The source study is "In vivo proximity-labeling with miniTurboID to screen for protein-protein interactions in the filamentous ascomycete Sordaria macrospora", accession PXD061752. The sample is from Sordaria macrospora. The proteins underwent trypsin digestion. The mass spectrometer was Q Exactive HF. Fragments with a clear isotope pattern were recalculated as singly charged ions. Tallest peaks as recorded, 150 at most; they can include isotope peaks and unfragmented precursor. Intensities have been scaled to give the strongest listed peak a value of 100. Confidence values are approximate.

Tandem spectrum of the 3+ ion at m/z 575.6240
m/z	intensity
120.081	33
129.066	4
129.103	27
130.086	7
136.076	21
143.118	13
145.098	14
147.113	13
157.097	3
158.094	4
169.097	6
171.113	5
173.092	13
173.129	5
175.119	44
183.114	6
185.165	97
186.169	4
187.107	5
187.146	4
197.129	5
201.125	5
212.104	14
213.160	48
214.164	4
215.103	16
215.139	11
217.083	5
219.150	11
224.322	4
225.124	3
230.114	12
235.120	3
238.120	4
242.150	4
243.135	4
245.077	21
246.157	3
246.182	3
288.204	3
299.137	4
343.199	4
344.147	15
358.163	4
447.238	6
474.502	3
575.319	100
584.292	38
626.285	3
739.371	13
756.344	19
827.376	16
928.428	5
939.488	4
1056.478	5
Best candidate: VLVDELGATAGN(deam)HSNAR (confidence 98%)
PTMs: deamidation on N12; Molecular formula: C71H117N23O27; Mass error: +0.7 ppm; Intensity explained: 61%; Bonds covered: 9 of 16; Order not fixed by the main ion series: V1-L2, V3-L6, G7-A8, G11-N12, S14-N15
Ion assignments:
- 129.066: int(GA)
- 143.118: int(LG-CO)
- 145.098: int(AT-CO)
- 158.094: y1-NH3
- 171.113: int(LG)
- 173.092: int(AT)
- 175.119: y1
- 185.165: a2
- 186.169: a2 M+1
- 187.107: int(VD-CO)
- 212.104: int(GAT-H2O)
- 213.160: b2
- 214.164: b2 M+1
- 215.103: int(VD)
- 215.139: int(EL-CO)
- 217.083: int(DE-CO)
- 225.124: int(EL-H2O)
- 230.114: int(GAT)
- 242.150: int(LGA)
- 243.135: int(EL)
- 245.077: int(DE)
- 246.157: y2
- 343.199: int(LGAT)
- 344.147: int(VDE)
- 358.163: int(DEL)
- 447.238: y4
- 584.292: y5
- 756.344: y7
- 827.376: y8
- 928.428: y9
- 1056.478: y11